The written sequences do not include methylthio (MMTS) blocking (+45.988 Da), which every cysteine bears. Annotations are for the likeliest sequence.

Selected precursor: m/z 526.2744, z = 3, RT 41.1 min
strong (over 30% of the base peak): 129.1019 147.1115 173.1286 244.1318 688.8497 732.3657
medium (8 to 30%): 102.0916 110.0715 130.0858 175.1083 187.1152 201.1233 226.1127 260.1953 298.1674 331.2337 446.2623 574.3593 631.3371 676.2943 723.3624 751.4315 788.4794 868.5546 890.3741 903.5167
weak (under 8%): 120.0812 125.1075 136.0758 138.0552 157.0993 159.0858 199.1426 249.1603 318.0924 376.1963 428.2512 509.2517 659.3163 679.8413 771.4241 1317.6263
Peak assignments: 732.3657 is y_13++; 244.1318 is DK internal; 129.1019 is y_1-H2O+; 688.8497 is y_12++; 173.1286 is a_2+; 147.1115 is y_1+; 201.1233 is b_2+; 903.5167 is y_8+; 574.3593 is y_5+; 331.2337 is y_3+; 130.0858 is y_1-NH3+; 631.3371 is y_11++; 723.3624 is y_13-H2O++; 446.2623 is y_4+; 260.1953 is y_2+; 788.4794 is y_7+; 890.3741 is b_8+; 428.2512 is y_4-H2O+; 659.3163 is b_12++; 1317.6263 is b_12+; 679.8413 is y_12-H2O++; 318.0924 is SDD internal
ID: LSDDDKDTIKDALK [secure]
Formula: C66H113N17O27 | Monoisotopic mass: 1575.7992 Da | Explained intensity: 76% | Bond coverage: 11 of 13

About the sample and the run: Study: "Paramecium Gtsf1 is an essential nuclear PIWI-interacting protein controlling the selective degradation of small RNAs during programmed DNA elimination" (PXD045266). The material is from Paramecium triaurelia. Digested with trypsin. The instrument was LTQ Orbitrap Elite.